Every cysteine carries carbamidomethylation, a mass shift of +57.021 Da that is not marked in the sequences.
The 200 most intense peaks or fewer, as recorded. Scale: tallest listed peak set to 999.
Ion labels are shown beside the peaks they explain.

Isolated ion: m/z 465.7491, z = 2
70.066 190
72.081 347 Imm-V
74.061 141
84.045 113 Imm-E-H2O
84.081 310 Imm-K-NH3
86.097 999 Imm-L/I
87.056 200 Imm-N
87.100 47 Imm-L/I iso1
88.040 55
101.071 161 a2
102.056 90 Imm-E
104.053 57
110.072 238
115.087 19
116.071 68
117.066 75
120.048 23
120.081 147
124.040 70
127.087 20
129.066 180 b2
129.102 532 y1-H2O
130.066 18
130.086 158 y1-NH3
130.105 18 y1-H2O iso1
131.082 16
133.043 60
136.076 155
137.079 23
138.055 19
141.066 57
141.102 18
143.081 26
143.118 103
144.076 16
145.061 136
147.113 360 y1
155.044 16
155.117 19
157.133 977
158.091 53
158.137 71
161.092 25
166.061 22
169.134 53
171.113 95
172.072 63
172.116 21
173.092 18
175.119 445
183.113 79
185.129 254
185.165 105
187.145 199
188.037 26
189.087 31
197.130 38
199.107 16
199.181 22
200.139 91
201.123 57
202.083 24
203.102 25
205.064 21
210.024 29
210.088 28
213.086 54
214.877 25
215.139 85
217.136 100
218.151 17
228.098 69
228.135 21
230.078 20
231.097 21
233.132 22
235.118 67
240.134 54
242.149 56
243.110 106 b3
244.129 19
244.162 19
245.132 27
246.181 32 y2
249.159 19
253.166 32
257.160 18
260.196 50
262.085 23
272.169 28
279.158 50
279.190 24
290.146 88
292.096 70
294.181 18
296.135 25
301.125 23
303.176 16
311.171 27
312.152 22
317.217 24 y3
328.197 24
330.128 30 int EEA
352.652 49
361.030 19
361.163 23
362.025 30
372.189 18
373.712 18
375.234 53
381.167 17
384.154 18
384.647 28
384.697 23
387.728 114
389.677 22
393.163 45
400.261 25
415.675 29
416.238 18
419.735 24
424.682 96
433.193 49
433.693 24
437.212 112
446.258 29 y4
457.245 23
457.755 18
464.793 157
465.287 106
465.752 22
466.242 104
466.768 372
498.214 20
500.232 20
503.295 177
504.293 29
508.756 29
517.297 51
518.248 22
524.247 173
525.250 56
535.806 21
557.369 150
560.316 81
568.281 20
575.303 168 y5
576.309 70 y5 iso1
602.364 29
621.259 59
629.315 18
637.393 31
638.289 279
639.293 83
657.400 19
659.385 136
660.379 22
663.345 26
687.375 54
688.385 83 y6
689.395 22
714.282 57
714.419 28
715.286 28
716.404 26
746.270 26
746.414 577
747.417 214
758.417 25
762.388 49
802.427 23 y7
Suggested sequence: AGNLEEAVK (0.99)
Elemental formula: C39H67N11O15
Share of listed intensity explained: 29%
Bonds covered: 7 of 8
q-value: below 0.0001
Residues the ladder does not order: A1-G2
Another precursor seems to contribute: AISGVQTVR [z=2] - y1 = 175.119, b2 = 185.129, y3 = 375.234, y4 = 503.295, y5 = 602.364, y6 = 659.385, y7 = 746.414

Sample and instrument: Sample from Nasonia vitripennis. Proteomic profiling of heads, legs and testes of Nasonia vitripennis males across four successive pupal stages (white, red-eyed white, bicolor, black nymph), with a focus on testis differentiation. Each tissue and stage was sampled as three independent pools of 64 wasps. Proteins were subjected to digestion with trypsin. These spectra were measured on Q Exactive HF.